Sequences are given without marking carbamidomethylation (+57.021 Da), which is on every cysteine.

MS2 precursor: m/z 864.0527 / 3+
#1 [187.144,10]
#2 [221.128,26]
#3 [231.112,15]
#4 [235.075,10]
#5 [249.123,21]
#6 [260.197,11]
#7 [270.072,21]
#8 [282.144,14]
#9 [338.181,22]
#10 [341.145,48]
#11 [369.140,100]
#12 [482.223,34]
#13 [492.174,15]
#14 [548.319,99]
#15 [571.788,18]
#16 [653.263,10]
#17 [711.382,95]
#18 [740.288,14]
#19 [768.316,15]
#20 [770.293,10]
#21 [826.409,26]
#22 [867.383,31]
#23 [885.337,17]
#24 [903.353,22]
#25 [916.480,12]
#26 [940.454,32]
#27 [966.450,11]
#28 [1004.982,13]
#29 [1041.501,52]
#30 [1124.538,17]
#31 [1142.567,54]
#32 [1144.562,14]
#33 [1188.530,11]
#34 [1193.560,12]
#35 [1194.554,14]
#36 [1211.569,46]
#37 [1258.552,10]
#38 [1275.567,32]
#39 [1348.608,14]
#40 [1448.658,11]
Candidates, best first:
1) FTFGDGDYPTTISM(+15.99)TNDYPIYR | very high, 99%
PTMs: oxidation on M14
Formula: C117H164N26O39S
Theoretical neutral mass: 2589.1370 Da
Mass error: -0.3 ppm
Share of listed intensity explained: 54%
Measured neutral mass: 2589.136 Da
Order taken from the database: F1-T2, F3-D7, P9-I12, P19-I20, Y21-R22
Peak identities: 338.181 = y2, 548.319 = y4, 711.382 = y5, 826.409 = y6, 940.454 = y7, 1041.501 = y8, 1188.530 = y9, 1275.567 = y10, 249.123 = b2, 740.288 = b7, 903.353 = b8, 1124.538 = y9-CH4SO, 1211.569 = y10-CH4SO, 1258.552 = y10-NH3, 231.112 = b2-H2O, 885.337 = b8-H2O, 221.128 = a2, 235.075 = int SM(+15.99)

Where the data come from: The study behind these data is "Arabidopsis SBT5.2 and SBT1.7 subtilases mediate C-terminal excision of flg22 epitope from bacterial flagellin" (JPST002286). The study sought Arabidopsis apoplastic proteases that cleave bacterial flagellin at the C-terminus of the flg22 epitope. Proteins secreted into submerged culture medium were separated by native two-dimensional electrophoresis, active gel pieces were found with a fluorescence-quenching substrate and identified by in-gel digestion proteomics. Flagellin digests made with medium from wild-type and subtilase mutant plants were compared, and the leaf apoplast proteome was compared with the submerged culture medium proteome. Recorded for this sample: organism: Arabidopsis thaliana; strain: Columbia; material: native 2D gel piece of submerged culture medium; genotype: wild type; medium: B5 liquid medium with 1% sucrose; extract: in-gel Lys-C/trypsin digest. The digest was prepared with trypsin. Precursors were fragmented using HCD; instrument: Q Exactive.